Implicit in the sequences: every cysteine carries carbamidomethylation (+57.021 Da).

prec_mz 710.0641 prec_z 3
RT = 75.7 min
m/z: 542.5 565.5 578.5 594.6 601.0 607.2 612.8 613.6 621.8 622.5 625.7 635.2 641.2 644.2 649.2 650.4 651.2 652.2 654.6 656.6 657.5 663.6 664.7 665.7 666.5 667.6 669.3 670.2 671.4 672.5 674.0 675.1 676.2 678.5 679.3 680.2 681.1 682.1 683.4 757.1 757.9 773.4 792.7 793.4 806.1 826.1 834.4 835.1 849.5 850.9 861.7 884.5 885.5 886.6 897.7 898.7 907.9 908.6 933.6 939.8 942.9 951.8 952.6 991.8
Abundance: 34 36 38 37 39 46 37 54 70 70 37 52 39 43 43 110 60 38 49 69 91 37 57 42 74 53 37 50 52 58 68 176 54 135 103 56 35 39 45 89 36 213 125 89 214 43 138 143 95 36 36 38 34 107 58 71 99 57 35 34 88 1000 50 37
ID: IISFGPRPLNFLACNAPIK (almost certain)
Modifications: only the fixed ones; Theoretical neutral mass: 2127.1663 Da; Mass error: +2.0 ppm; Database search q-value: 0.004
Marked peaks: y7 = 773.4, y14++ = 806.1, y15++ = 834.4, y16++ = 907.9, y17++ = 951.8, b12++ = 678.5, y8 or b16++ = 886.6

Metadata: Sample details: organism: Mus musculus gut microbiota; material: stool; treatment: 15N-labelled diet; mixture: labelled sample plus unlabelled day 0 reference. Protease for the digest: trypsin. Instrument: LTQ Orbitrap Elite (fragmentation by CID). Fragments were measured at unit resolution, so match them within 0.5 m/z.